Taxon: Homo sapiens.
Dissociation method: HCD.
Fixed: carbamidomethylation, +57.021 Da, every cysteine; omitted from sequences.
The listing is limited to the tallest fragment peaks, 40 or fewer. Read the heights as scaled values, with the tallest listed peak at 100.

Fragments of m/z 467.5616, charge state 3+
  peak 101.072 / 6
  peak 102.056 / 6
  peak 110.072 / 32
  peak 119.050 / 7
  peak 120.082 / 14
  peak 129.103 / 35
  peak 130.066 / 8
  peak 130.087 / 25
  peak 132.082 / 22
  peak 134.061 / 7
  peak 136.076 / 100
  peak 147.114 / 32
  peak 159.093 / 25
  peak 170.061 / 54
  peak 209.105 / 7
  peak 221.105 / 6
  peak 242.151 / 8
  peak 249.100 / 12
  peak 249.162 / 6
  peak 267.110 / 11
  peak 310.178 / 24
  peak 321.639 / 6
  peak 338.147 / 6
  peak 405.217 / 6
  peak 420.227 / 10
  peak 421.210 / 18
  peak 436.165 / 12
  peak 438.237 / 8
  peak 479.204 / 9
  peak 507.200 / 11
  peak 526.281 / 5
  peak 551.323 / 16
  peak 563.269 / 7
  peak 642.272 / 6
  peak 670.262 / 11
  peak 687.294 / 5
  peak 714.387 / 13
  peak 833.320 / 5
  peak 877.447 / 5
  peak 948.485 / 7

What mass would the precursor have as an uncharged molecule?
Take the m/z, subtract 1.00728, multiply what remains by 3, and you get 1399.663 Da.

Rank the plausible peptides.
  WEHAYYLQYK (prob. 99%)

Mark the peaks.
Imm-Y 136.076, y1-H2O 129.103, y1 147.114, Imm-H 110.072, Imm-W 159.093, y1-NH3 130.087, y2 310.178, y3-NH3 421.210, y4 551.323, y5 714.387, internal-EH-H2O 249.100, internal-EH 267.110, y3-H2O 420.227, internal-LQ 242.151, y3 438.237, internal-HA 209.105, y7 948.485, Imm-Q 101.072, Imm-E 102.056, internal-YLQ 405.217, internal-EHA 338.147, y6 877.447, b5 687.294

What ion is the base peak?
m/z 136.076 represents Imm-Y, namely the immonium ion of tyrosine.

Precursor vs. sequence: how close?
The error is +4.9 ppm, given a calculated m/z of 467.5593.

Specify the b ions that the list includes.
b5.